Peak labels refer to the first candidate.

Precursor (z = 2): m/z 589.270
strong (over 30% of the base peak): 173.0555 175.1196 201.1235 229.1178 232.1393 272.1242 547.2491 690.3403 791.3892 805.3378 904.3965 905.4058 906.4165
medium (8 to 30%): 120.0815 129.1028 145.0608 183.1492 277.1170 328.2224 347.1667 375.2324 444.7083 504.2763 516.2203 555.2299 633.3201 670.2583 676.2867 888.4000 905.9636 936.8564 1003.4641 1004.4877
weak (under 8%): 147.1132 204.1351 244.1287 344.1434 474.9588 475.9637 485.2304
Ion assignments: {"175.1196": "y1", "375.2324": "y3", "504.2763": "y4", "633.3201": "y5", "690.3403": "y6", "791.3892": "y7", "906.4165": "y8", "272.1242": "b2", "888.4000": "y8-H2O", "444.7083": "y8-H2O++", "244.1287": "a2", "201.1235": "int(VT)", "229.1178": "int(LD)"}
Hits: {"(carb)-DLDTGEEVTR": "very high, 99%"}
Molecular formula: C46H76N14O22 | Monoisotopic mass: 1176.5259 Da | Share of listed intensity explained: 48% | Species: Homo sapiens | Residues the ladder does not order: D1-L2, V8-T9

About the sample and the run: The analysed material came from Homo sapiens. Sample details: run type: fraction series; strain: HEK293; material: cells; fraction: 02. The protease used was trypsin. The fragments were produced by HCD.